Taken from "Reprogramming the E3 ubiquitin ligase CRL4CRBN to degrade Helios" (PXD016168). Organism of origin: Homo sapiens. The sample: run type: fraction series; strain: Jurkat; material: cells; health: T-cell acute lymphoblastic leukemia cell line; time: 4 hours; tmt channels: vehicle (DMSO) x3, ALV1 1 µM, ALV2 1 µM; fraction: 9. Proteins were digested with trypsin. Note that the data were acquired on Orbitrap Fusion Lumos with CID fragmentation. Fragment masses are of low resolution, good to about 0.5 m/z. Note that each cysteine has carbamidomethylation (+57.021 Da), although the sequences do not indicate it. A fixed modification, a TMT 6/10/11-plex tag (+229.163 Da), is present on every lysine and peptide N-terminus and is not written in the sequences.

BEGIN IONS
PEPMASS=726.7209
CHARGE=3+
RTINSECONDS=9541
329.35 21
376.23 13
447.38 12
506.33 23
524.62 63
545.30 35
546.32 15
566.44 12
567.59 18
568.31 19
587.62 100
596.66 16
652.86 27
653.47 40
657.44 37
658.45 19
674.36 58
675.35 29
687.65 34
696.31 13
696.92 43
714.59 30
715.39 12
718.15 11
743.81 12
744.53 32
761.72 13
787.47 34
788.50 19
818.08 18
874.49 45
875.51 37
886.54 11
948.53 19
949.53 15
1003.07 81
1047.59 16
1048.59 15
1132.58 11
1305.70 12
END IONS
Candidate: YIPTEDVSGLSLEEQLR (0.99)
Mods: only the fixed ones
Formula: C93[13C]4H157N22[15N]O33
Precursor error: -0.5 ppm
Bond coverage: 8 of 16
Species: Homo sapiens
Measured neutral mass: 2177.141 Da
Order not fixed by the main ion series: Y1-I2, P3-D6, S8-G9, E14-R17
Peak annotations: 674.36 y5 | 874.49 y7 | 545.30 y4 | 687.65 b11-H2O^2+ | 787.47 y6 | 675.35 y5 13C | 652.86 b10^2+ | 506.33 b2 | 948.53 b6 | 596.66 b9^2+ | 1047.59 b7 | 546.32 y4 13C | 696.31 b11^2+ | 566.44 y10^2+